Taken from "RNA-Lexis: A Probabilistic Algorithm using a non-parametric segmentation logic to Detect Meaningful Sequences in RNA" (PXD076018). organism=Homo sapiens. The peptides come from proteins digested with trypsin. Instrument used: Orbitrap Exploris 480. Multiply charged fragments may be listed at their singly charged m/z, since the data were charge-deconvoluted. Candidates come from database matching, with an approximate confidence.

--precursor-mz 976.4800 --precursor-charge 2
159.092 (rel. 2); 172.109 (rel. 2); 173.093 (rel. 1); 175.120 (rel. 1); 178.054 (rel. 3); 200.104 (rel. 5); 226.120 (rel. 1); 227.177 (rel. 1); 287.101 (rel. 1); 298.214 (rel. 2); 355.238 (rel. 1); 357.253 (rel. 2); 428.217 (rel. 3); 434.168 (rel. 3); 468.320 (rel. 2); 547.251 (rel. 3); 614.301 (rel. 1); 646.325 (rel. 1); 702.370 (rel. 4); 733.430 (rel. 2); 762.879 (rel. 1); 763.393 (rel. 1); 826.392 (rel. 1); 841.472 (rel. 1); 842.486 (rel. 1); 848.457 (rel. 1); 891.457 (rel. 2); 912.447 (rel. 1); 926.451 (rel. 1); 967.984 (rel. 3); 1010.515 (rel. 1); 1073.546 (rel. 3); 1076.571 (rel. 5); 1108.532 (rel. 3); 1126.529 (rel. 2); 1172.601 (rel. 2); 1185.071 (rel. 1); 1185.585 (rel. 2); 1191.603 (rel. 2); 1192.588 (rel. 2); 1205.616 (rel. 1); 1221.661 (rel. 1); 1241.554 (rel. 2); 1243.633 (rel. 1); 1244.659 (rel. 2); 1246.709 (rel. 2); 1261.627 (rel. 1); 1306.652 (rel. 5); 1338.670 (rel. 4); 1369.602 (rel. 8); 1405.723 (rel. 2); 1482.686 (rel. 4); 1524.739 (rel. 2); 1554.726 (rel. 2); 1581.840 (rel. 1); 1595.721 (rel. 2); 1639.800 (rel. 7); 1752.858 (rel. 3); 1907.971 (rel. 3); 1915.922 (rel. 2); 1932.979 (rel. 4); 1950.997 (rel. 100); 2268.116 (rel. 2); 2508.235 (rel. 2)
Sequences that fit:
1) [+57.0215]-AAIDWFDGKEFSGNPIK (prob. 85%)
2) other (prob. 15%)
Molecular formula: C90H130N22O27
Monoisotopic mass: 1950.9476 Da
Precursor mass error: -1.1 ppm
Share of listed intensity explained: 19%
Bond coverage: 9 of 16
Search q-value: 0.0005
Protein match: RNA-binding protein FUS (FUS, P35637)
Organism: Homo sapiens
Observed mass: 1950.945 Da
Residues the ladder does not order: G8-K9, E10-N14, P15-K17
Peak assignments: {"immonium W": 159.092, "a2": 172.109, "b2": 200.104, "y3": 357.253, "b4": 428.217, "b5": 614.301, "y13^2": 762.879, "y8": 891.457, "y16^2": 912.447, "parent-NH3^2": 967.984, "y10": 1076.571, "y11": 1191.603, "y12": 1338.670, "y13": 1524.739, "b14": 1595.721, "y14": 1639.800, "y15": 1752.858}